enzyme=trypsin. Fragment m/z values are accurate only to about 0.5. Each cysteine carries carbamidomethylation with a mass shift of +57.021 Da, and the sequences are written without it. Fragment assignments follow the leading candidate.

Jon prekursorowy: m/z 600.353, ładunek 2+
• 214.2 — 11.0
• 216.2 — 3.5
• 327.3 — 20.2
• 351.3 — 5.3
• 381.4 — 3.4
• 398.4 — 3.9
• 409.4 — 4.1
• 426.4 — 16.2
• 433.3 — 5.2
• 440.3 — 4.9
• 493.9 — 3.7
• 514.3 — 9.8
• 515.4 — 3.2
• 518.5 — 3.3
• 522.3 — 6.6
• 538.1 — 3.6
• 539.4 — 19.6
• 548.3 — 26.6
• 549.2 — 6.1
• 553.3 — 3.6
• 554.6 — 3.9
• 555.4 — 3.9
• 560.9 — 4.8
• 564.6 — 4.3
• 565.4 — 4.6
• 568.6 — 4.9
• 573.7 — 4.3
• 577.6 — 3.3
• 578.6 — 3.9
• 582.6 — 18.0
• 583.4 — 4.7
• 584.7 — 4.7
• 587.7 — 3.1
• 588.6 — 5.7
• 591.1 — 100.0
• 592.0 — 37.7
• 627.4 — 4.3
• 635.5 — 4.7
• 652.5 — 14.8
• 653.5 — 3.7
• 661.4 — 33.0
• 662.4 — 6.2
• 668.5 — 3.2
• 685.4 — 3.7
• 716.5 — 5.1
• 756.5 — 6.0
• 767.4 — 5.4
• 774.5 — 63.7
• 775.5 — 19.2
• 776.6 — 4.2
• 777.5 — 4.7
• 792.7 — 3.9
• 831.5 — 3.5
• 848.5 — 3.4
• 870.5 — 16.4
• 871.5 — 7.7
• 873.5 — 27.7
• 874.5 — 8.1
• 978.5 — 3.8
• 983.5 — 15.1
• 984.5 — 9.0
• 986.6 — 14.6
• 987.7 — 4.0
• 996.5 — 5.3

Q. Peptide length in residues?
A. Its length is 11 residues.

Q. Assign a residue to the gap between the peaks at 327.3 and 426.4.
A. The residue matching the gap of 99.1 is valine (V), residue mass 99.1.

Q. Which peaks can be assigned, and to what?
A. b2 at 214.2 | b3 at 327.3 | a4 at 398.4 | b4-NH3 at 409.4 | b4 at 426.4 | y4 at 433.3 | b5-NH3 at 522.3 | b5 at 539.4 | y5 at 548.3 | y5 isotope at 549.2 | prec-H2O²⁺ at 591.1 | b6-NH3 at 635.5 | b6 at 652.5 | b6 isotope at 653.5 | y6 at 661.4 | y6 isotope at 662.4 | y7-H2O at 756.5 | y7 at 774.5 | y7 isotope at 775.5 | y8 at 873.5 | y8 isotope at 874.5 | b9-H2O at 978.5 | y9 at 986.6 | y9 isotope at 987.7 | b9 at 996.5

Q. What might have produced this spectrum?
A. VNLVLIDQTGK (0.99)

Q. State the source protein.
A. B box-type domain-containing protein (A0A8W8MF18), residues 313 to 323; it is shared, with other genes numbering 5.

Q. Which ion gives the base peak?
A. For m/z 591.1, the assignment is prec-H2O²⁺: the whole peptide after loss of water.